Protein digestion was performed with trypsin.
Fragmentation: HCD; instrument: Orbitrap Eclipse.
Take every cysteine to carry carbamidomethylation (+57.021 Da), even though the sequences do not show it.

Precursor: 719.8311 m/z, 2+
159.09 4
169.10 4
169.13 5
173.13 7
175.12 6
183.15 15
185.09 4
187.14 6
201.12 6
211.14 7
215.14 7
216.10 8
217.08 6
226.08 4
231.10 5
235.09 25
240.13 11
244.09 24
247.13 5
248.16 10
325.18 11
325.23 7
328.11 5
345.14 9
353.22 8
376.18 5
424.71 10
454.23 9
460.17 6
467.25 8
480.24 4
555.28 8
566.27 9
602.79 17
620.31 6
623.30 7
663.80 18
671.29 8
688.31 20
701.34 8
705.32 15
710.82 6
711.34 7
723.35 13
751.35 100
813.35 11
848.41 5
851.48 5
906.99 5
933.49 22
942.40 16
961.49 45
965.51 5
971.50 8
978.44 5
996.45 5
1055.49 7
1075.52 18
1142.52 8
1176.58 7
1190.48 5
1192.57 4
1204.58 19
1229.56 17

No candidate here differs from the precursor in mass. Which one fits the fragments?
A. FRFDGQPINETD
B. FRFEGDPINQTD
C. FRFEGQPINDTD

Selected: A, FRFDGQPINETD. The number of matched b and y ions is 12 for A, 3 for B and 3 for C.

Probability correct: 0.99
Matched peaks:
mz,ion
235.09,y2
688.31,y6
566.27,b4
623.30,b5
751.35,b6
376.18,b6^2
848.41,b7
424.71,b7^2
961.49,b8
1075.52,b9
1204.58,b10
602.79,b10^2
217.08,y2-H2O
460.17,y4-H2O
671.29,y6-NH3
723.35,a6
933.49,a8
1176.58,a10
710.82,prec-H2O^2
183.15,internal PI-CO
211.14,internal PI
216.10,internal NE-CO
226.08,internal NE-H2O
231.10,internal ET
244.09,internal NE
345.14,internal NET
454.23,internal PINE
555.28,internal PINET